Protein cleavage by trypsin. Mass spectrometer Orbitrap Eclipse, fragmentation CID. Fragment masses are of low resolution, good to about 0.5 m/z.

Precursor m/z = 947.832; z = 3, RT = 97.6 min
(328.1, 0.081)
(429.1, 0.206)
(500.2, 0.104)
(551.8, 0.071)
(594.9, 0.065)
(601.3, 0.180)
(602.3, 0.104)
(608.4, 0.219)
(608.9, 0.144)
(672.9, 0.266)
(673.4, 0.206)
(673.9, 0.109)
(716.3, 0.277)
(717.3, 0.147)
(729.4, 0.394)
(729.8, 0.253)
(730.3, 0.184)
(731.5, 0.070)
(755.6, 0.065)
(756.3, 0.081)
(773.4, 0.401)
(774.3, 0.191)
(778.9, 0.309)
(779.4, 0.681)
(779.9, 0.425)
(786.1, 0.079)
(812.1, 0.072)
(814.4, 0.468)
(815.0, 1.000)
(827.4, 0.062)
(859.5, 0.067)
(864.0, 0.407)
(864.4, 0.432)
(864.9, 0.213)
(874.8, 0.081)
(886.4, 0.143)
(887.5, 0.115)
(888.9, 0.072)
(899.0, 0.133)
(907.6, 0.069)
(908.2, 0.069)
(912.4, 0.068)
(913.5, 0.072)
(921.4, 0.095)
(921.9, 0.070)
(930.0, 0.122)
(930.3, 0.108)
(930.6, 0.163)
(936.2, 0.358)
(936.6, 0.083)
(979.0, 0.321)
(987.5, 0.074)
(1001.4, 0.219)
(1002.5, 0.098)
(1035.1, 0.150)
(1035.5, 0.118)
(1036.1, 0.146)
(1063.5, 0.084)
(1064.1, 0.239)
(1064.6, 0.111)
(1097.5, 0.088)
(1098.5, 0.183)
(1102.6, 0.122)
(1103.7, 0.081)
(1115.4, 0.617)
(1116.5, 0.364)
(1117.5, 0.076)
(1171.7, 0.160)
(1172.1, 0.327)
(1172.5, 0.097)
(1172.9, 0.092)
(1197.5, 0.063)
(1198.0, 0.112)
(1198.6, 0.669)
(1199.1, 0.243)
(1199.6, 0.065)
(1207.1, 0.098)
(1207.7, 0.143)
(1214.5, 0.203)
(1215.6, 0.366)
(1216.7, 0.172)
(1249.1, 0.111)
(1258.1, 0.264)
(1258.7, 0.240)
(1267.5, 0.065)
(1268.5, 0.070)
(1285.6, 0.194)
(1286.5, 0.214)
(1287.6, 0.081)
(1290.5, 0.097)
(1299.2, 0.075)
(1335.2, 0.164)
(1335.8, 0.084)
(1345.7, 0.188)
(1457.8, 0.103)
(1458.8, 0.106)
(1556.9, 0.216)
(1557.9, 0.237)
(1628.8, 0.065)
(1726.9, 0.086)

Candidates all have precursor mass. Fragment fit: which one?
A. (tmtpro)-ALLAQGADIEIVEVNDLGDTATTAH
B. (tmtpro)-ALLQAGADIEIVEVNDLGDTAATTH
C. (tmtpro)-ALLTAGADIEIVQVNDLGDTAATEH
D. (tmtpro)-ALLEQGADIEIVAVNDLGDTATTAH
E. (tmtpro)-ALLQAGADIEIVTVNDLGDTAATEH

Option D, (tmtpro)-ALLEQGADIEIVAVNDLGDTATTAH.

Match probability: 99%
Marked peaks: 328.1 y3, 429.1 y4, 500.2 y5, 551.8 b8^2, 601.3 y6, 716.3 y7, 717.3 y7 13C, 729.4 b11^2, 773.4 y8, 774.3 y8 13C, 779.4 b12^2, 859.5 b5, 864.4 b14^2, 886.4 y9, 921.4 b15^2, 979.0 b16^2, 987.5 b7, 1001.4 y10, 1002.5 y10 13C, 1035.1 b17^2, 1064.1 b18^2, 1097.5 y11-18, 1098.5 y11-17, 1102.6 b8, 1103.7 b8 13C, 1115.4 y11, 1116.5 y11 13C, 1172.1 b20^2, 1198.6 b9-17 or b21-18^2, 1207.1 b21^2, 1214.5 y12, 1215.6 b9, 1216.7 b9 13C, 1258.1 b22^2, 1267.5 y13-18, 1268.5 y13-17, 1285.6 y13, 1299.2 b23-18^2, 1457.8 b11, 1458.8 b11 13C, 1556.9 b12, 1557.9 b12 13C, 1726.9 b14